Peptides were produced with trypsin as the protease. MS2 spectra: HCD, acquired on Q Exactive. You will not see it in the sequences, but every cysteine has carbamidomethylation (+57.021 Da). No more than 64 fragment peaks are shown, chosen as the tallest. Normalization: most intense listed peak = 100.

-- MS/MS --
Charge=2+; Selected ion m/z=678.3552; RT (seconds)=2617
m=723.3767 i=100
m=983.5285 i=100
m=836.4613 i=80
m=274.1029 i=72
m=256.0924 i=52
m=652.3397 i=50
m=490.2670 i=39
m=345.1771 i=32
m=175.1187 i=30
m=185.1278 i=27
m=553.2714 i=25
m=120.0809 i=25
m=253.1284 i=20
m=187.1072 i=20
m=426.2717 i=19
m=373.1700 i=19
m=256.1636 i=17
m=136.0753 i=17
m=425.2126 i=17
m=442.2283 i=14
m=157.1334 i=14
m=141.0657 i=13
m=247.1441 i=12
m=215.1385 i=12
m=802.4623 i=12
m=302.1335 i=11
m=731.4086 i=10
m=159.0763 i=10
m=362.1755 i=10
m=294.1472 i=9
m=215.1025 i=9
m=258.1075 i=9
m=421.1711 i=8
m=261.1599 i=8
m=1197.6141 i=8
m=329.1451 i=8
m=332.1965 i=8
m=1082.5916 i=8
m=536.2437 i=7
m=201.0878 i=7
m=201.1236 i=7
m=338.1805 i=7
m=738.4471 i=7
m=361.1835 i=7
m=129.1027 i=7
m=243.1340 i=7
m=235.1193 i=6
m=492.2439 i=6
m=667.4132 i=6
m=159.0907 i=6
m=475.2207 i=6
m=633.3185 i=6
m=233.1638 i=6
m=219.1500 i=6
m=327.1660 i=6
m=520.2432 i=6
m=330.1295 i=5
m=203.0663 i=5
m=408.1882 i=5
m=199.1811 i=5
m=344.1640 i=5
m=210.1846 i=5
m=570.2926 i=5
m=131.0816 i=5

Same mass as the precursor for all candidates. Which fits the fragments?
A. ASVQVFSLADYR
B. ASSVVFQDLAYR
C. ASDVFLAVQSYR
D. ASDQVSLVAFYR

The answer is C. Matched b and y ions per candidate: 4 for A, 5 for B, 15 for C and 6 for D.

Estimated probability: 0.99
Annotated peaks: {"y1": 175.1187, "y2": 338.1805, "y3": 425.2126, "y4": 553.2714, "y5": 652.3397, "y6": 723.3767, "y7": 836.4613, "y8": 983.5285, "y9": 1082.5916, "y10": 1197.6141, "b2": 159.0763, "b3": 274.1029, "b4": 373.1700, "b5": 520.2432, "b6": 633.3185, "y3-NH3": 408.1882, "y4-NH3": 536.2437, "b2-H2O": 141.0657, "b3-H2O": 256.0924, "a2": 131.0816, "a4": 345.1771, "a5": 492.2439, "int LA-CO": 157.1334, "int LA": 185.1278, "int DV-CO": 187.1072, "int SD": 203.0663, "int DV": 215.1025, "int VF-CO": 219.1500, "int FL-CO": 233.1638, "int VF": 247.1441, "int FL": 261.1599, "int SDV": 302.1335, "int FLA": 332.1965, "imm(F)": 120.0809, "imm(Y)": 136.0753}